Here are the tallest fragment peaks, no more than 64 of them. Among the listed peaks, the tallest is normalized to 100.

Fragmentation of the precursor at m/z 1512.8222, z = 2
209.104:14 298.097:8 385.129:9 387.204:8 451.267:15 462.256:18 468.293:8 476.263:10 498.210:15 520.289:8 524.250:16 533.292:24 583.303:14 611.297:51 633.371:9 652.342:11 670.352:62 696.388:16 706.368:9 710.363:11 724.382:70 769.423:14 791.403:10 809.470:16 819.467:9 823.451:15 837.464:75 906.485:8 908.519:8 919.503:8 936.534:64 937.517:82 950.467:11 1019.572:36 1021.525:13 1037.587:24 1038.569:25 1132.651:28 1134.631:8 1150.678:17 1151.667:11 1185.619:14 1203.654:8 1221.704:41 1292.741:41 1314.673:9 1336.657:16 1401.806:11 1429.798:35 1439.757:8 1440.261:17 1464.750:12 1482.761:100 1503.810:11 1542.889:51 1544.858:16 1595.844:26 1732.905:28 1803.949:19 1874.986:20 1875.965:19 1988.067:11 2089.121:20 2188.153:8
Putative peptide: LLSHC[Carbamidomethyl]LLVTLAAHLPAEFTPAVHASLDK (firm)
Modified residues: carbamidomethylation on C5 | Chemical formula: C138H222N36O38S | Precursor mass error: +1.1 ppm | Share of listed intensity explained: 87% | Backbone bonds with an ion: 20 of 27 | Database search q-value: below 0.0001 | Species: Homo sapiens | Order taken from the database: L1-H4, P15-A16, P20-A21, S25-D27
Explained peaks: 209.104 [int. AH], 298.097 [int. HC[Carbamidomethyl]], 385.129 [int. SHC[Carbamidomethyl]], 387.204 [int. C[Carbamidomethyl]LL], 451.267 [b4], 462.256 [y4], 476.263 [int. PAVHA], 498.210 [int. LSHC[Carbamidomethyl]], 533.292 [y5], 583.303 [a5], 611.297 [b5], 652.342 [y6-H2O], 670.352 [y6], 696.388 [a6], 706.368 [b6-H2O], 724.382 [b6], 769.423 [y7], 809.470 [a7], 819.467 [b7-H2O], 837.464 [b7], 919.503 [y9-H2O], 936.534 [b8], 937.517 [y9], 1019.572 [b9-H2O], 1021.525 [y10-NH3], 1037.587 [b9], 1038.569 [y10], 1132.651 [b10-H2O], 1150.678 [b10], 1185.619 [y11], 1221.704 [b11], 1292.741 [b12], 1314.673 [y12], 1401.806 [a13], 1429.798 [b13], 1439.757 [b27^2+], 1440.261 [b27^2+ M+1], 1464.750 [y14-H2O], 1482.761 [y14], 1503.810 [precursor-H2O^2+], 1542.889 [b14], 1595.844 [y15], 1732.905 [y16], 1803.949 [y17], 1874.986 [y18], 1988.067 [y19], 2089.121 [y20], 2188.153 [y21]

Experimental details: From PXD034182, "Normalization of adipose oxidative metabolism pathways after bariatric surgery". The biological material was derived from Homo sapiens. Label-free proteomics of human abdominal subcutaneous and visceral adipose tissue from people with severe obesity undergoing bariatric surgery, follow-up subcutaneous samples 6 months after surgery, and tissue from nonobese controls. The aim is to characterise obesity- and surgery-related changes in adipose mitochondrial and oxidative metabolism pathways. Conditions of this sample: material: subcutaneous abdominal adipose tissue; clinical group: morbid obesity; time: baseline (at surgery). The protein sample was treated with trypsin for digestion. The peptide ions were fragmented by HCD; the mass spectrometer was Q Exactive HF.